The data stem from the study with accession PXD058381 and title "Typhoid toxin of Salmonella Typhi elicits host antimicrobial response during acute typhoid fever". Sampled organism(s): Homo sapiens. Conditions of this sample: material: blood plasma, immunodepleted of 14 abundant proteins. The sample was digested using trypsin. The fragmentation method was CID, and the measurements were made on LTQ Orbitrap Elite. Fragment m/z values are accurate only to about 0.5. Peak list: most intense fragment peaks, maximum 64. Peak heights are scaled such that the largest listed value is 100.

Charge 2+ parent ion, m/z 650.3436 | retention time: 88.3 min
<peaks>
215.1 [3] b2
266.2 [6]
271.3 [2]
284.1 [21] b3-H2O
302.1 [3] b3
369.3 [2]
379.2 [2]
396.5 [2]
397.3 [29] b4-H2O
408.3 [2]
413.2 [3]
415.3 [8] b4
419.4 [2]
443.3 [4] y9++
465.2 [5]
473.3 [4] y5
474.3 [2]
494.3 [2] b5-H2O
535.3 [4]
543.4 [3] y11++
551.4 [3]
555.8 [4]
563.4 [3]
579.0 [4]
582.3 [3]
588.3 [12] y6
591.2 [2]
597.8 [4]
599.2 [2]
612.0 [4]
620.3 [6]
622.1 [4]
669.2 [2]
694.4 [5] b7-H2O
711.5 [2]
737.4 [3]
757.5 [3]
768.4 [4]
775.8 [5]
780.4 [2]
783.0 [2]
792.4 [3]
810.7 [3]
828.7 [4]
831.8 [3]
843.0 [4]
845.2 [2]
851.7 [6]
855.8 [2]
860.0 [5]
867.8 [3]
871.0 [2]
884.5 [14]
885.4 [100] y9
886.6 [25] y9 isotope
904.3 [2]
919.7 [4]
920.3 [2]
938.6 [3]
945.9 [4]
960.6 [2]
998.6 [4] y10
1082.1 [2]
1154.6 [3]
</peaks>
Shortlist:
1) [Formyl]-SVSLPSLDPASAK [0.85]
Modifications: formylation on the N-terminus
Theoretical neutral mass: 1298.6718 Da
Mass error: +0.7 ppm
Explained intensity: 58%
Bonds covered: 5 of 12
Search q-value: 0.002
Protein: Apolipoprotein B-100 (APOB, P04114)
Position in protein: 642-654
Species: Homo sapiens
Residues the ladder does not order: S1-V2, P5-L7, P9-K13